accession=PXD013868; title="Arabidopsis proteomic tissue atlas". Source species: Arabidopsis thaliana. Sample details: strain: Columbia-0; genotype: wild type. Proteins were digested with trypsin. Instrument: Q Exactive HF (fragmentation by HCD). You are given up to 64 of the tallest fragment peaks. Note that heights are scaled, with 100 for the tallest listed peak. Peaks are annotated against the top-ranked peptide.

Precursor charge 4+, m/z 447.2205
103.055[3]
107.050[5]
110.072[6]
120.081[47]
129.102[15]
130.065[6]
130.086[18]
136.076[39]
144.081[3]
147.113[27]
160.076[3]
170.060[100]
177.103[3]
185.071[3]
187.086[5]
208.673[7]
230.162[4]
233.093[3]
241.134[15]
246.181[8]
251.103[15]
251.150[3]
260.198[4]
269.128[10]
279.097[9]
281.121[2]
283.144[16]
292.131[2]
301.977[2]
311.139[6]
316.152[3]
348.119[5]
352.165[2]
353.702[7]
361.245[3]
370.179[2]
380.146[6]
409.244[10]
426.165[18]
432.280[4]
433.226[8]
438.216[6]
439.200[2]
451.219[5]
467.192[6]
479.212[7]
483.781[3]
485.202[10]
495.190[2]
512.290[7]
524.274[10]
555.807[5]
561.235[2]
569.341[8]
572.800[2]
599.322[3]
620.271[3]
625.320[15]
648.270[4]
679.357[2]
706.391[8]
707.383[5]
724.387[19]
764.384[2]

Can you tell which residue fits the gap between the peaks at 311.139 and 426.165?
The observed gap, 115.026, agrees with the residue mass of aspartate (D), 115.027.

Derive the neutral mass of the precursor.
From (m/z − 1.00728) × 4 we get 1784.853 Da.

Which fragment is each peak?
imm H at 110.072, imm F at 120.081, y1-18 at 129.102, y1-17 at 130.086, imm Y at 136.076, y1 at 147.113, y2 at 260.198, a2 at 283.144, int SGF at 292.131, b2 at 311.139, y6^2 at 353.702, y3 at 361.245, b3 at 426.165, y4 at 432.280, y8^2 at 483.781, y9^2 at 512.290, y10^2 at 555.807, y5 at 569.341, y11^2 at 599.322

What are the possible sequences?
1. FYDYSSGFLHHATIK (prob. 99%)

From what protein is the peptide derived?
Purple acid phosphatase 6 (PAP6, Q9C510), residues 108 to 122 (shared; other genes: 1).

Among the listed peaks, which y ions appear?
y1, y2, y3, y4, y5, y6, y8, y9, y10 and y11.

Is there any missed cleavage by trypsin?
Zero.

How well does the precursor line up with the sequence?
The theoretical value, m/z 447.2203, yields a relative error of +0.4 ppm.